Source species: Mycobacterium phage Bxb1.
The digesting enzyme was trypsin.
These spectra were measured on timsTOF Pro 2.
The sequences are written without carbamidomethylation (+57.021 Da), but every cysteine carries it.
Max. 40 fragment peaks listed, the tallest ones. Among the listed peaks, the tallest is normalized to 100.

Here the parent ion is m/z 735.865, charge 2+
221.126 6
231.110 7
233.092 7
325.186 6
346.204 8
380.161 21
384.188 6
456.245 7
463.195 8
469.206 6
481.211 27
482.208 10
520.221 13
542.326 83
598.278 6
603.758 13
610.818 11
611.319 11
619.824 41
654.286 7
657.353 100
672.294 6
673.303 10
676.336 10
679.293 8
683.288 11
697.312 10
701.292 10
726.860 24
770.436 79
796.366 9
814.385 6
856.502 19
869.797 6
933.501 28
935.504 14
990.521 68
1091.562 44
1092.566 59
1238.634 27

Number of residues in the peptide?
A total of 13 residues.

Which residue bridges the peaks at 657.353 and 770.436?
The observed gap, 113.083, agrees with the residue mass of leucine or isoleucine (L/I), 113.084.

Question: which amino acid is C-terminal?
That is lysine (K).

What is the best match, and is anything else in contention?
TMFTGYLDPVQAK
Estimated confidence: very strong
Runners-up: none close

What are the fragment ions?
y3 at 346.204; y5 at 542.326; y6 at 657.353; y7 at 770.436; y8 at 933.501; y9 at 990.521; y10 at 1091.562; y11 at 1238.634; y11²⁺ at 619.824; b2 at 233.092; b3 at 380.161; b4 at 481.211; b6 at 701.292; b7 at 814.385; y11-H2O²⁺ at 610.818; y11-NH3²⁺ at 611.319; y12-H2O²⁺ at 676.336; b4-H2O at 463.195; b5-H2O at 520.221; b6-H2O at 683.288; b7-H2O at 796.366; precursor-H2O²⁺ at 726.860; int PVQ at 325.186; int FTGY at 469.206; y10 13C at 1092.566